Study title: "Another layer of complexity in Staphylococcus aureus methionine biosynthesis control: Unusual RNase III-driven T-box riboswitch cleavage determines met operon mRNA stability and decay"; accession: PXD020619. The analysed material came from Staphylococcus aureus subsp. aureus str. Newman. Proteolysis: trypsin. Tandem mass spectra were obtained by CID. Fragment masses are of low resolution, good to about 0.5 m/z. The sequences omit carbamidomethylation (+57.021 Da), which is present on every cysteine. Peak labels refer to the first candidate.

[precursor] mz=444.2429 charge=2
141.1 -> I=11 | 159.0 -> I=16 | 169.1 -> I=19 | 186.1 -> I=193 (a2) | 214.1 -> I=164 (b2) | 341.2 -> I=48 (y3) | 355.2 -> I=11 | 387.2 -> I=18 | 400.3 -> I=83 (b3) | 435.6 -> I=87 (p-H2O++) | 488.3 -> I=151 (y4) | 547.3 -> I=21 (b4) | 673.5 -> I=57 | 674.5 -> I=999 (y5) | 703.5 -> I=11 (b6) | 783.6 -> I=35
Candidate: NVWFGVR[Label:13C(6)15N(4)], 0.99
Formula: C36[13C]6H60N8[15N]4O9
Theoretical neutral mass: 886.4689 Da
Share of listed intensity explained: 91%